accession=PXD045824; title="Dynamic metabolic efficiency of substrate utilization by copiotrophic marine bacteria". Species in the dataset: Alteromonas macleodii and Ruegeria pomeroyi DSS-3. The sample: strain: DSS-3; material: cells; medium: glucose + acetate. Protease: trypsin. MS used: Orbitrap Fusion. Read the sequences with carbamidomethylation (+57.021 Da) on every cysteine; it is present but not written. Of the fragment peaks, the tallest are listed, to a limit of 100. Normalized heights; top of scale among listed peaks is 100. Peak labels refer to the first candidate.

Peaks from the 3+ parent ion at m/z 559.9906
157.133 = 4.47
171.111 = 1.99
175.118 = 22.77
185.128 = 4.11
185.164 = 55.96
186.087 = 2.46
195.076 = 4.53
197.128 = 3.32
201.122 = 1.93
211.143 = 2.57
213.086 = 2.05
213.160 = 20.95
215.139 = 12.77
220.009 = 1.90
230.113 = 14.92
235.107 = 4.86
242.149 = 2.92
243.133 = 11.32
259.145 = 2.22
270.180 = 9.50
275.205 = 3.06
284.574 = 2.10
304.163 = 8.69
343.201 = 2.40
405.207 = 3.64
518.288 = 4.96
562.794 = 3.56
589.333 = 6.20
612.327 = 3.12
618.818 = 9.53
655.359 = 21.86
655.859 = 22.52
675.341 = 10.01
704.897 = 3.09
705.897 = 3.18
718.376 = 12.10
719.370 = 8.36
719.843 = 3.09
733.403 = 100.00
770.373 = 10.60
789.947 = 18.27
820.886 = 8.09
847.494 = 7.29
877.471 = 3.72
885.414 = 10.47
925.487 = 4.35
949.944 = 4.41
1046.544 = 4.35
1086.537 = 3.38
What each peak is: no ion series assigned
Call: unidentified